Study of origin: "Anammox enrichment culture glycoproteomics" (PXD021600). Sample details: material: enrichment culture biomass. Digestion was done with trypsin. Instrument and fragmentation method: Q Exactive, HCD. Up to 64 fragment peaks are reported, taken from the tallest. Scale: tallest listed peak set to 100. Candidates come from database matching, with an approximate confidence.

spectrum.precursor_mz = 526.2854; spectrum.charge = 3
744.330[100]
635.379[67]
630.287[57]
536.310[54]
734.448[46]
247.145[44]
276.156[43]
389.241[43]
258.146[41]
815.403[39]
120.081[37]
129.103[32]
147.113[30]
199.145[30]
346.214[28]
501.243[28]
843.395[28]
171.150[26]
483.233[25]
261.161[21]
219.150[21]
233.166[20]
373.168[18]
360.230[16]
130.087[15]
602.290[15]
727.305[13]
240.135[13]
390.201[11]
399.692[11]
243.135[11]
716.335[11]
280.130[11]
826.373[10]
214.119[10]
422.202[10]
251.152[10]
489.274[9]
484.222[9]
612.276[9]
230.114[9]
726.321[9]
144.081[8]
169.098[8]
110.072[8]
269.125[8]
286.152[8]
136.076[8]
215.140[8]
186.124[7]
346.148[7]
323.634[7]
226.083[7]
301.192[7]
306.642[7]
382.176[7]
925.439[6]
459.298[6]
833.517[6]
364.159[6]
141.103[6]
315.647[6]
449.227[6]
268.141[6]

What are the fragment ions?
147.113 (y1 +K), 276.156 (y2 +E), 389.241 (y3 +L), 536.310 (y4 +F), 635.379 (y5 +V), 734.448 (y6 +V), 833.517 (y7 +V), 286.152 (b2 +ER), 501.243 (b4 +TN), 630.287 (b5 +E), 315.647 (b5^2+), 744.330 (b6 +N), 843.395 (b7 +V), 422.202 (b7^2+), 129.103 (y1-H2O), 130.087 (y1-NH3), 258.146 (y2-H2O), 268.141 (b2-H2O), 269.125 (b2-NH3), 483.233 (b4-H2O), 484.222 (b4-NH3), 612.276 (b5-H2O), 306.642 (b5-H2O^2+), 726.321 (b6-H2O), 727.305 (b6-NH3), 364.159 (b6-NH3^2+), 826.373 (b7-NH3), 925.439 (b8-NH3), 602.290 (a5), 716.335 (a6), 815.403 (a7), 171.150 (int VV-CO), 186.124 (int NV-CO), 199.145 (int VV), 214.119 (int NV), 215.140 (int LE-CO), 219.150 (int VF-CO), 233.166 (int FL-CO), 243.135 (int LE), 247.145 (int VF), 261.161 (int FL), 346.214 (int VVF), 360.230 (int VFL), 390.201 (int FLE), 459.298 (int VVFL), 489.274 (int VFLE), 120.081 (imm F)

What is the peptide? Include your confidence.
1. ERTNENVVVFLEK (firm, 99%)

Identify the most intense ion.
Ion b6 is the peak at m/z 744.330: the first 6 residues (ERTNEN), charge 1+.

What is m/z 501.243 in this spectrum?
The ion b4 accounts for m/z 501.243: the first 4 residues (ERTN), charge 1+.